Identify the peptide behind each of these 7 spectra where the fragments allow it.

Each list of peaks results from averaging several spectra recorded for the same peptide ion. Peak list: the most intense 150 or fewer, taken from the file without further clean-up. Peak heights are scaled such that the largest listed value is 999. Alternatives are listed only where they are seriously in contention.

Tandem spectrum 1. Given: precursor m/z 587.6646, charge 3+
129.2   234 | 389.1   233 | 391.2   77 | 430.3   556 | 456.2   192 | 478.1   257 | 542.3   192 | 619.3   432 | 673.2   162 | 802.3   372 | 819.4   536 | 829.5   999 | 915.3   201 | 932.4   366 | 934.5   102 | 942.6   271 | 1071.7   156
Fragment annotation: y4 430.3; y8 829.5; y9 +L 942.6; y10 +E 1071.7; b4 456.2; b5 +Y 619.3; b7 +AE 819.4; b8 +L 932.4; y1-H2O 129.2; b6-NH3 673.2; b7-NH3 802.3
Possible peptides:
1) LVENYAELLASQGLLK (0.90)
Monoisotopic mass: 1759.9720 Da

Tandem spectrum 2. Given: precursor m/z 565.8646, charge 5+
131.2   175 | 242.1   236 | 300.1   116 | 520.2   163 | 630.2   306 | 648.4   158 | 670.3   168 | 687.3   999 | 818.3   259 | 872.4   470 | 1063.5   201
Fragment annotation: y5 630.2; y6 +G 687.3; y7 +M 818.3; y10 +ASS 1063.5; b5 520.2; y6-NH3 or b19^3 670.3
Possible peptides:
1) PSHPTTESNQTQHSVMASSMGTEKPR (0.60)

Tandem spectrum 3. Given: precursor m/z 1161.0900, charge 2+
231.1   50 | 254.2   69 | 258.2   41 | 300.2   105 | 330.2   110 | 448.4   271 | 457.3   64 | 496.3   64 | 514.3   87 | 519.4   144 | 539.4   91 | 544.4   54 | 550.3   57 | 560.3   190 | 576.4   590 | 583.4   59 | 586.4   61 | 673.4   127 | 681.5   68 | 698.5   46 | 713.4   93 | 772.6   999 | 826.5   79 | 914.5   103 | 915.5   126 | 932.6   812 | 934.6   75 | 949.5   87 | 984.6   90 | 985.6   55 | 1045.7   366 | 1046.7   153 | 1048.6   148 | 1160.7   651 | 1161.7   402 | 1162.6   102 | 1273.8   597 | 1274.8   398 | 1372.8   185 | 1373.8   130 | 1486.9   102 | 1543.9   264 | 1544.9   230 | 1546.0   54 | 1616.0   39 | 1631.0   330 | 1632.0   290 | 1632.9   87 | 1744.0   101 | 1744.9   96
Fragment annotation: y4 448.4; y5 +A 519.4; y6 +G 576.4; y8 +PV 772.6; y9 +C[+57.0215] 932.6; y10 +I 1045.7; y12 +ID 1273.8; y13 +V 1372.8; y14 +N 1486.9; y15 +G 1543.9; y16 +S 1631.0; y17 +L 1744.0; b9 949.5; b10 +V 1048.6; y9-H2O 914.5; y9-NH3 915.5; b5-H2O 560.3; b6-H2O 673.4; a5 550.3; y10 iso1 1046.7; y12 iso1 1274.8; y13 iso1 1373.8; y15 iso1 1544.9; y16 iso1 1632.0; y17 iso1 1744.9
Possible peptides:
1) LM[+15.9949]TSELSGNVIDIC[+57.0215]PVGALTSK (0.99)
Monoisotopic mass: 2320.1654 Da

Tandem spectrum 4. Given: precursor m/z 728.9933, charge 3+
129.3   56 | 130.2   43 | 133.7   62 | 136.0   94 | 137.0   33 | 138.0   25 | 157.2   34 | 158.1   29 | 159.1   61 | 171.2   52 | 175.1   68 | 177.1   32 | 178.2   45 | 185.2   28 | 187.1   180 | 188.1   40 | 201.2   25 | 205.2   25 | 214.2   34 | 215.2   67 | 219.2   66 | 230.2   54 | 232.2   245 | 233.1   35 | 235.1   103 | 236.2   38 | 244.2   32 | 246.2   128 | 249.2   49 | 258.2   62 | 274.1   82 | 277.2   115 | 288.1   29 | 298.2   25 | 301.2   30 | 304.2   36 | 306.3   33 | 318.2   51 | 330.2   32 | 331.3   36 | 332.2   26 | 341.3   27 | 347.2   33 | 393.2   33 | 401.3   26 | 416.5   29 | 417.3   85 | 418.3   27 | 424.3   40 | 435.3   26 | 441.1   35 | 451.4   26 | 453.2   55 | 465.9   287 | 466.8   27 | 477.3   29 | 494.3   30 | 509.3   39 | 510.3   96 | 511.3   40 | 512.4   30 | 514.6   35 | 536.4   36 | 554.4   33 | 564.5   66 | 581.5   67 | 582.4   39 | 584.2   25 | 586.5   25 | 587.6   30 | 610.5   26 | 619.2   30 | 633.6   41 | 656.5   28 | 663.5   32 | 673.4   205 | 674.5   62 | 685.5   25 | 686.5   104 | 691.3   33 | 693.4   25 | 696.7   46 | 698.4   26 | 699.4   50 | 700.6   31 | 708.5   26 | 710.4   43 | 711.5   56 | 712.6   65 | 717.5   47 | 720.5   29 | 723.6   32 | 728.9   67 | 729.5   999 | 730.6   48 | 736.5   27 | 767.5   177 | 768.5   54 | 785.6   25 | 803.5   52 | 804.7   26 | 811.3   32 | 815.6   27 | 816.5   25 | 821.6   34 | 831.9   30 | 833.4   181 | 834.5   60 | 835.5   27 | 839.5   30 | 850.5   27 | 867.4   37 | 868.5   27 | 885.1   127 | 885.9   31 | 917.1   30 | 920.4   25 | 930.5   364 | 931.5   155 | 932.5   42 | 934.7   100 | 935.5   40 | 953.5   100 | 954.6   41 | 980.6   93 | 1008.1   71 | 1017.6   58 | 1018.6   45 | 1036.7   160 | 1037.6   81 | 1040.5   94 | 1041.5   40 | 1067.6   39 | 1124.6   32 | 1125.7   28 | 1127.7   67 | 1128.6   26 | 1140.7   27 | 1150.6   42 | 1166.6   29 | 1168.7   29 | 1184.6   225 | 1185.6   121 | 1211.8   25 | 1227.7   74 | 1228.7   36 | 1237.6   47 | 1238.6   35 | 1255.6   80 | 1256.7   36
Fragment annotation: y1 +R 175.1; y2 +G 232.2; y3 +D 347.2; y4 +Y 510.3; y5 +Y 673.4; y6 +C[+57.0215] 833.4; y7 +P 930.5; y7^2 465.9; y8 +S 1017.6; y13^2 803.5; y14^2 +Y 885.1; y15^2 +V 934.7; y16^2 +F 1008.1; y17^2 +G 1036.7; b2 +LG 171.2; b3 +F 318.2; b6 +VYR 736.5; b8 +EN[+0.9840] 980.6; b9 +S 1067.6; b10 +T 1168.7; b11 +S 1255.6; y1-H2O 157.2; y2-H2O 214.2; y2-NH3 215.2; y3-NH3 330.2; b10-H2O 1150.6; a6 708.5; b4 or y6^2 417.3; y4 iso1 511.3; y5 iso1 674.5; y6 iso1 834.5; y7 iso1 931.5; y8 iso1 1018.6; b11 iso1 1256.7
Possible peptides:
1) LGFVYREN[+0.9840]STSPC[+57.0215]YYDGR (0.99)
Monoisotopic mass: 2183.9582 Da

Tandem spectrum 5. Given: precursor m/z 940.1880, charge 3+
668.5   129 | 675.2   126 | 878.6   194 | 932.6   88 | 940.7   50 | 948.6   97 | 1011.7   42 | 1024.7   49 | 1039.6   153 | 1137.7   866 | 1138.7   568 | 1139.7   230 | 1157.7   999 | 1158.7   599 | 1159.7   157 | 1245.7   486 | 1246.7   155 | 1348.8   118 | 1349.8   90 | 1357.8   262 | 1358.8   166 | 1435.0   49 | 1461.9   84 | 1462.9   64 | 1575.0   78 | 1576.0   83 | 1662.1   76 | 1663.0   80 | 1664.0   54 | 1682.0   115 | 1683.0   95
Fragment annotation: y11 1157.7; y13 +LS 1357.8; y16 +PNL 1682.0; y23^2 1245.7; b6 668.5; b8 +PL 878.6; b10 +C[+57.0215]V 1137.7; b12 +PN 1348.8; b12^2 675.2; b13 +L 1461.9; b14 +L 1575.0; b15 +S 1662.1; b10 iso1 1138.7; b12 iso1 1349.8; y13 iso1 1358.8; b13 iso1 1462.9; b14 iso1 1576.0; b15 iso1 1663.0; y16 iso1 1683.0
Possible peptides:
1) LTLRPSPLC[+57.0215]VPNLLSPENSNILGSVK (0.90)
Monoisotopic mass: 2817.5422 Da

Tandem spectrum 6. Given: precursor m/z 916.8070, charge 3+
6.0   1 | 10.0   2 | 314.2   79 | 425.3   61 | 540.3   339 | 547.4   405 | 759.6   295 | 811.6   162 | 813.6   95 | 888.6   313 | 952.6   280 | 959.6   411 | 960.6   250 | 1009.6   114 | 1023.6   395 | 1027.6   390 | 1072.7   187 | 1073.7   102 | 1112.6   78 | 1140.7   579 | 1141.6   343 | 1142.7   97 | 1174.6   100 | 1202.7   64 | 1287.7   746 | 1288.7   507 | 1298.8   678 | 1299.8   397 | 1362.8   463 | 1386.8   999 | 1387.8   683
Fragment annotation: y8 952.6; y9 +A 1023.6; y12 +PEI 1362.8; b8 811.6; b10 +SE 1027.6; b11 +L 1140.7; b13 +FV 1386.8; b10-H2O 1009.6; a11 1112.6; b12 or b24^2 1287.7; b11 iso1 1141.6; b13 iso1 1387.8
Possible peptides:
1) LDVAGFHASELFVPEIAEVLFAAM[+15.9949]R (0.90)
Monoisotopic mass: 2747.3993 Da

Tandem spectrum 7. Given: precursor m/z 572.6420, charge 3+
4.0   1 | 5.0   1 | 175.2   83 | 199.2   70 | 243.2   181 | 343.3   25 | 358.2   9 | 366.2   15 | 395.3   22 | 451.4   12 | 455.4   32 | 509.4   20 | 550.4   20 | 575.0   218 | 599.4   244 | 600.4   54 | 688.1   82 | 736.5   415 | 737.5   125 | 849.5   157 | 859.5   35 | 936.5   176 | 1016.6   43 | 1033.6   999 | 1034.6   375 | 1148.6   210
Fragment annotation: y1 +R 175.2; y3^2 +YF 243.2; y4 +N 599.4; y5 +H 736.5; y6 +L 849.5; y7 +S 936.5; y8 +P 1033.6; y9 +D 1148.6; y9^2 575.0; y11^2 +LL 688.1; b4 455.4; y8-NH3 1016.6; y4 iso1 600.4; y5 iso1 737.5; y8 iso1 1034.6
Possible peptides:
1) LVELLDPSLHNYFR (0.95)
Monoisotopic mass: 1714.9043 Da

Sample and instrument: In terms of species, the sample is from Zea mays. Fragmentation was done with HCD. Low-resolution MS/MS; allow 0.5 m/z on fragment masses.